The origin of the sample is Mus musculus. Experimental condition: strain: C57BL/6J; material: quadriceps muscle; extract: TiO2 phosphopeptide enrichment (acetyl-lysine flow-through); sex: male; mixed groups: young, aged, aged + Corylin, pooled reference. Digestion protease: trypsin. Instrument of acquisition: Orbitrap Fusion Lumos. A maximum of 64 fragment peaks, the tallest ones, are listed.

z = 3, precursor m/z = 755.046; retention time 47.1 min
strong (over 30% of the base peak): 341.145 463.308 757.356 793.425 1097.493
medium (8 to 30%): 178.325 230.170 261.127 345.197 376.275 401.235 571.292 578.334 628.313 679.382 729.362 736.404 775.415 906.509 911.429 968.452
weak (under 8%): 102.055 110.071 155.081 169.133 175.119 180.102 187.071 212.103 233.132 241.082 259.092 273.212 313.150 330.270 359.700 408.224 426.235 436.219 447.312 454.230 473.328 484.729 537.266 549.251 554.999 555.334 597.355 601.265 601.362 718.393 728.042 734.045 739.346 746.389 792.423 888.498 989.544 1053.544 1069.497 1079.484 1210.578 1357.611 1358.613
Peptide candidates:
- [+229.1629]-DPEGQ[+0.9840]PGGELM[+15.9949]LGGTDSK[+229.1629], 0.99
Elemental formula: C89[13C]8H157N21[15N]2O36S | Calculated mass: 2262.1091 Da | Share of listed intensity explained: 85% | Backbone bonds with an ion: 15 of 17 | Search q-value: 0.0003 | Precursor neutral mass: 2262.116 Da | Order not fixed by the main ion series: P2-E3, P6-G7
Peak identities: imm. E at 102.055; internal PG at 155.081; internal EG at 187.071; internal PGG at 212.103; tag ion at 230.170; internal LM[+15.9949]-CO at 233.132; internal LM[+15.9949] at 261.127; internal GQ[+0.9840]PG at 341.145; b1 at 345.197; y5-H2O++ at 359.700; y1 at 376.275; internal PGGEL at 454.230; y2 at 463.308; b3 at 571.292; y3 at 578.334; internal PGGELM[+15.9949] at 601.265; b4 at 628.313; y4 at 679.382; y5-H2O at 718.393; a5 at 729.362; y5 at 736.404; b5-H2O at 739.346; b5 at 757.356; y6-H2O at 775.415; y6 at 793.425; y7-H2O at 888.498; y7 at 906.509; b7 at 911.429; b8 at 968.452; y8-CH4SO at 989.544; y8 at 1053.544; a9 at 1069.497; b9-H2O at 1079.484; b9 at 1097.493; b10 at 1210.578; b11 at 1357.611; b11 isotope at 1358.613